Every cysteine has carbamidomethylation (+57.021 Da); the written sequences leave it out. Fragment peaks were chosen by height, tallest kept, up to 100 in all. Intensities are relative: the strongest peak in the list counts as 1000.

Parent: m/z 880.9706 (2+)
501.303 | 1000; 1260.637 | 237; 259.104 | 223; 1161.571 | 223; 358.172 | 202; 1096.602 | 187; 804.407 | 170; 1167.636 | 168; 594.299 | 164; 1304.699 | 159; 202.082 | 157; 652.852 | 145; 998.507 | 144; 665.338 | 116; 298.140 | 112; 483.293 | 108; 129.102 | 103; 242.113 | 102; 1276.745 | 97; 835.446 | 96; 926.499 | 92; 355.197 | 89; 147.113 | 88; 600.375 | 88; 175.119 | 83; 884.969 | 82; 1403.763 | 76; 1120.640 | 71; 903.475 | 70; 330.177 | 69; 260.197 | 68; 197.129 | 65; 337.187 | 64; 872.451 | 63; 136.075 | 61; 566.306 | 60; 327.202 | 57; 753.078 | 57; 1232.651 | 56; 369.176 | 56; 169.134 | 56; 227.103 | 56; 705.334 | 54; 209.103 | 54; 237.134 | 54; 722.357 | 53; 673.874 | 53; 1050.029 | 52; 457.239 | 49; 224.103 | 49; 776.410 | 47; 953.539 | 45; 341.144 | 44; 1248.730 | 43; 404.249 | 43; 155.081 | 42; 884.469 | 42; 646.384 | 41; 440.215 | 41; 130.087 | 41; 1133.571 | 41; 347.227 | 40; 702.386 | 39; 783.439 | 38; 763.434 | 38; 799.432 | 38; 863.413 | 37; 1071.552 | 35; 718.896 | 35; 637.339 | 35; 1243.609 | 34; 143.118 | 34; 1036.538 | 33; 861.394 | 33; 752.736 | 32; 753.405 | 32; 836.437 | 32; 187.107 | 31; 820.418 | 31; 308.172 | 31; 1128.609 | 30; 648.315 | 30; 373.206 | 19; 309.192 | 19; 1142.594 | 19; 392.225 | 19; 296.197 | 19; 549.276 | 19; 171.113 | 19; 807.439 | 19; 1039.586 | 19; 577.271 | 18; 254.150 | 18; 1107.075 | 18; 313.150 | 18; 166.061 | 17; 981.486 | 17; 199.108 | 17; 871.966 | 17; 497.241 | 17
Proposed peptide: NSGVVHAGLYYVPGSLK [very strong]
Chemical formula: C81H125N21O23; Precursor error: +0.5 ppm; Share of listed intensity explained: 73%; Backbone bonds with an ion: 15 of 16; Protein's organism: Frankia alni; Order taken from the database: N1-S2
Assignments: 129.102 y1-18 | 130.087 y1-17 | 136.075 immonium Y | 143.118 int. GL-28 | 147.113 y1 | 155.081 int. PG | 169.134 int. VP-28 | 171.113 int. GL | 197.129 int. VP | 202.082 b2 | 209.103 int. HA | 224.103 int. PGS-18 | 237.134 int. VH | 242.113 int. PGS | 254.150 int. VPG | 259.104 b3 | 260.197 y2 | 308.172 int. VHA | 330.177 a4 | 341.144 b4-17 | 347.227 y3 | 355.197 int. PGSL | 358.172 b4 | 404.249 y4 | 440.215 b5-17 | 457.239 b5 | 483.293 y5-18 | 497.241 int. GLYY | 501.303 y5 | 566.306 a6 | 577.271 b6-17 | 594.299 b6 | 600.375 y6 | 637.339 a7 | 648.315 b7-17 | 652.852 y12^2 | 665.338 b7 | 702.386 y13^2 | 705.334 b8-17 | 722.357 b8 | 763.434 y7 | 835.446 b9 | 871.966 prec-18^2 | 872.451 prec-17^2 | 926.499 y8 | 981.486 b10-17 | 998.507 b10 | 1039.586 y9 | 1096.602 y10 | 1133.571 a11 | 1161.571 b11 | 1167.636 y11 | 1243.609 b12-17 | 1260.637 b12 | 1304.699 y12 | 1403.763 y13

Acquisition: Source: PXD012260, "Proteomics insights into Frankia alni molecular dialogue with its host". organism=Frankia alni ACN14a. The proteins had been digested by trypsin. Mass spectrometer used: Q Exactive.